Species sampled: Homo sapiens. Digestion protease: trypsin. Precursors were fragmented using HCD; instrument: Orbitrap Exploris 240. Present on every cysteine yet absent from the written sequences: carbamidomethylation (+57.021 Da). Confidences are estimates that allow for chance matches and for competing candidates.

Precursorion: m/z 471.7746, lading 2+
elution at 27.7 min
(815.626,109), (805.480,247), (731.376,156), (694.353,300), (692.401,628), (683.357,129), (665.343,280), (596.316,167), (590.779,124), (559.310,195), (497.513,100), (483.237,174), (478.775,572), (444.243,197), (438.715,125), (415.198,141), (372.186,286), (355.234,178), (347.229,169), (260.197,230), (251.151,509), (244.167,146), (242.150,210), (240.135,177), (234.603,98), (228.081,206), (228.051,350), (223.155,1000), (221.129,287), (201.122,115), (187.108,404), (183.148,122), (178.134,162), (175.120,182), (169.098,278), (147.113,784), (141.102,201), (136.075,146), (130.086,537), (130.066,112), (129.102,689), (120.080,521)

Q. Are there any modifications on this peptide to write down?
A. No modification to report.

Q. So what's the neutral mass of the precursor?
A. 941.535 Da, obtained as 2 × (m/z − 1.00728).

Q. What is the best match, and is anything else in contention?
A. HITMLSIK (0.99)

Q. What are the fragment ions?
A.
223.16 → a2
147.11 → y1
129.10 → y1-H2O
692.40 → y6
130.09 → y1-NH3
251.15 → b2
665.34 → b6-H2O
805.48 → y7
260.20 → y2
483.24 → b4
347.23 → y3
596.32 → b5
683.36 → b6
201.12 → internal LS

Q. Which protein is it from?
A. CUB domain-containing protein 1 (CDCP1, Q9H5V8), residues 64 to 71.

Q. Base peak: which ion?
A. The peak at m/z 223.155 comes from a2, that is, the first 2 residues (HI), charge 1+, minus CO.